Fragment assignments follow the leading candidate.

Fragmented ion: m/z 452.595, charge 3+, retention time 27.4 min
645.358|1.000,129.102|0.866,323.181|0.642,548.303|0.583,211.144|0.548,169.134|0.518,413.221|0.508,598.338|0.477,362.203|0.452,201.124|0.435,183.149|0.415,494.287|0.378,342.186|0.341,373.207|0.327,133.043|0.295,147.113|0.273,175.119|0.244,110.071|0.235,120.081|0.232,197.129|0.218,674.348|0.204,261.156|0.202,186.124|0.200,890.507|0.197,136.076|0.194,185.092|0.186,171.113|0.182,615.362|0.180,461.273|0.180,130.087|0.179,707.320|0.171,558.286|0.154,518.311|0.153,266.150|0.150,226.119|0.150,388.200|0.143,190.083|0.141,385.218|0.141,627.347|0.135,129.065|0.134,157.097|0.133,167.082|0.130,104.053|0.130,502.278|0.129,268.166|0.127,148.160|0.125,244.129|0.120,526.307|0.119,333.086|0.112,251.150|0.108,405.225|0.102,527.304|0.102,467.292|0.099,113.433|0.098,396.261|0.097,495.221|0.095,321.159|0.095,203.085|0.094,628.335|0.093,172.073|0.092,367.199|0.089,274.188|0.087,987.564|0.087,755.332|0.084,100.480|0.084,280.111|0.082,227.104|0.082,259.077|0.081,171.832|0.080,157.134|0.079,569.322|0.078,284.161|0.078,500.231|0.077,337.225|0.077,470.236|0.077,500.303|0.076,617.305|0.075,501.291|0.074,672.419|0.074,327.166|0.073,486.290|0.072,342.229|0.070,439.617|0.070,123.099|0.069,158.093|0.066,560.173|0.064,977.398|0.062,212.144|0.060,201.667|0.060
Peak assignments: 147.11 = y1 +K, 261.16 = y2 +N, 362.20 = y3 +T, 461.27 = y4 +V, 548.30 = y5 +S, 645.36 = y6 +P, 323.18 = y6++, 186.12 = b2 +GK, 396.26 = b4 +PI, 527.30 = b5 +M, 598.34 = b6 +A, 129.10 = y1-H2O, 130.09 = y1-NH3, 244.13 = y2-NH3, 627.35 = y6-H2O, 628.34 = y6-NH3, 266.15 = b3-NH3, 284.16 = internal PSV, 342.19 = internal PIM, 413.22 = internal PIMA, 526.31 = internal PIMAL, 104.05 = immonium M
Best hit: GKPIMALPSVTNK, probability 99%
Calculated monoisotopic mass: 1354.7643 Da
Share of listed intensity explained: 41%
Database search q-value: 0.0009
From protein: Uncharacterized protein (M513_01126, A0A085MKZ7)
Species: Trichuris suis
Measured neutral mass: 1354.763 Da
Residues whose order the peaks leave open: G1-K2, P3-I4

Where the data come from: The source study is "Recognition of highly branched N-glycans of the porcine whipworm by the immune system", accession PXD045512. The sample is from Trichuris suis. Digestion enzyme: trypsin. What were the spectra measured on? Q Exactive.